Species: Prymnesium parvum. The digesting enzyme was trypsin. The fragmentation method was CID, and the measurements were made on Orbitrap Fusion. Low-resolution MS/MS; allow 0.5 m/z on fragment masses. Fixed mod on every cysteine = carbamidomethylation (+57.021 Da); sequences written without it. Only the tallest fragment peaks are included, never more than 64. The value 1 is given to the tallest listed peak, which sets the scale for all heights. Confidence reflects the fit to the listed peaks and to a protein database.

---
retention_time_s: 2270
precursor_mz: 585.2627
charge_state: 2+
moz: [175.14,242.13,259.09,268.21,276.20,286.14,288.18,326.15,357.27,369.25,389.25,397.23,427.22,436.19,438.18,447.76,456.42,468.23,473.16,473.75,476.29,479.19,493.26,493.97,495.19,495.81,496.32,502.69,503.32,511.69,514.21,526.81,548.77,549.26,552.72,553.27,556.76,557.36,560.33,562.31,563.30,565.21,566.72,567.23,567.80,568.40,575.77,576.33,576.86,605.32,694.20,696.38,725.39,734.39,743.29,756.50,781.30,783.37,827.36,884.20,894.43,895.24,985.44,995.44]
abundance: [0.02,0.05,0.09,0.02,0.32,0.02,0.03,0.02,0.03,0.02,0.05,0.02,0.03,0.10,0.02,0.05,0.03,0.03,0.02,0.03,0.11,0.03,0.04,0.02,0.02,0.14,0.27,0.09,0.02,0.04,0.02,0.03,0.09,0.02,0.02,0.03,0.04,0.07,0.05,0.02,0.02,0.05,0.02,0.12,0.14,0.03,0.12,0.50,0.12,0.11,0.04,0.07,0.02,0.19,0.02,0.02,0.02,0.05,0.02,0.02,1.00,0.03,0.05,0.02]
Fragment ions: 175.14 = y1, 259.09 = b2-NH3, 276.20 = b2, 288.18 = y2, 389.25 = y3, 436.19 = b3, 447.76 = y7 2+, 476.29 = y4, 502.69 = y8-H2O 2+, 565.21 = b4, 576.33 = precursor-H2O 2+, 605.32 = y5, 694.20 = b5, 734.39 = y6, 781.30 = b6, 894.43 = y7, 895.24 = y7 iso1, 995.44 = b8
Candidates:
  FQCEESTLR 99%
Mods: only the fixed ones; Elemental formula: C48H76N14O18S; Calculated mass: 1168.5183 Da; Precursor error: -6.3 ppm; Intensity explained: 57%; Backbone bonds with an ion: 7 of 8; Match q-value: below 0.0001; Protein match: GTP cyclohydrolase II (AB1Y20_001569, A0AB34K846); Taxon: Prymnesium parvum; Precursor neutral mass: 1168.511 Da